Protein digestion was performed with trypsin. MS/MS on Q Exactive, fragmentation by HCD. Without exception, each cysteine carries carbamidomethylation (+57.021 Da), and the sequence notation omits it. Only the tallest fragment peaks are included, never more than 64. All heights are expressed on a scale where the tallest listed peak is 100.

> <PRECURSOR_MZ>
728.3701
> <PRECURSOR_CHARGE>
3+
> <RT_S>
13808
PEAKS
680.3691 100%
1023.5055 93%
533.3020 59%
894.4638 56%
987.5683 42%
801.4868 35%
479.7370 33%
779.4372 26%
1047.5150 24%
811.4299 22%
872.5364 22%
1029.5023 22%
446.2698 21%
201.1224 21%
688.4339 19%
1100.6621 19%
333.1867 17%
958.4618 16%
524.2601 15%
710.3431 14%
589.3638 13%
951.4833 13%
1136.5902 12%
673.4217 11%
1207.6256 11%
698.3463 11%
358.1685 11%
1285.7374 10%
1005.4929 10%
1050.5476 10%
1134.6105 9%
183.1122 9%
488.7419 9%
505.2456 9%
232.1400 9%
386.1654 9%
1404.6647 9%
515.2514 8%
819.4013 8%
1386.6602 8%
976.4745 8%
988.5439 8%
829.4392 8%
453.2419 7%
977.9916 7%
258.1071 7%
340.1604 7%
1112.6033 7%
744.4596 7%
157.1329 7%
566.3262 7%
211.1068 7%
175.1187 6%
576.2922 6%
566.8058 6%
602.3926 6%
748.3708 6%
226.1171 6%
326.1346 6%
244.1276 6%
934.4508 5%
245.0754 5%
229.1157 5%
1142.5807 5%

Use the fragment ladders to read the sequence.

Precursor at m/z 728.3701 and 3+, hence neutral mass 2182.088 Da.

y fragments, read from the C-terminus, starting with one water and one proton (19.018):
y1 175.1187: +156.1009 = R
y2 232.1400: +57.0213 = G
y3 333.1867: +101.0467 = T
y4 446.2698: +113.0831 = L/I
y5 533.3020: +87.0322 = S
y6 680.3691: +147.0671 = F
y7 779.4372: +99.0681 = V
y8 894.4638: +115.0266 = D
y9 1023.5055: +129.0417 = E
y10 1136.5902: +113.0847 = L/I
y11 1207.6256: +71.0354 = A
Taking the last y ion from MH+ leaves 975.47 = residues not identified by this step

b-ion series, N-terminus onward, starting at 1.007 (a proton):
b2 229.1157: +228.1084 = a gap (could be D + L/I, or E + V, or M + P, in either order)
b(n) 829.4392: +600.3235 = residues not identified by this step
b(n) 976.4745: +147.0353 = M(+15.99)
b(n) 1047.5150: +71.0405 = A
b(n) 1404.6647: +357.1497 = residues not identified by this step

These singly charged ions give only part of the sequence: <228.1084><600.3235>M(+15.99)ALEDVFSLTGR. Any L could be I.

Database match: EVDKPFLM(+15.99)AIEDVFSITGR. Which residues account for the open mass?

EV weighs 228.111, for the gap of 228.1084.
DKPFL weighs 600.327, for the gap of 600.3235.
The whole peptide comes to 2182.098 Da, against 2182.088 measured.

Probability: 0.99
Ion assignments:
| m/z | ion |
|---|---|
| 175.12 | y1 |
| 201.12 | a2 |
| 211.11 | b2-H2O |
| 229.12 | b2 |
| 232.14 | y2 |
| 244.13 | internal DK |
| 245.08 | internal ED |
| 326.13 | b3-H2O |
| 333.19 | y3 |
| 446.27 | y4 |
| 479.74 | b8-H2O++ |
| 488.74 | b8++ |
| 505.25 | internal PFLM(+15.99) |
| 515.25 | b9-H2O++ |
| 524.26 | b9++ |
| 533.30 | y5 |
| 680.37 | y6 |
| 698.35 | b6-H2O |
| 779.44 | y7 |
| 811.43 | b7-H2O |
| 829.44 | b7 |
| 894.46 | y8 |
| 958.46 | b8-H2O |
| 976.47 | b8 |
| 977.99 | y17++ |
| 1005.49 | y9-H2O |
| 1023.51 | y9 |
| 1029.50 | b9-H2O |
| 1047.52 | b9 |
| 1136.59 | y10 |
| 1142.58 | b10-H2O |
| 1207.63 | y11 |
| 1386.66 | b12-H2O |
| 1404.66 | b12 |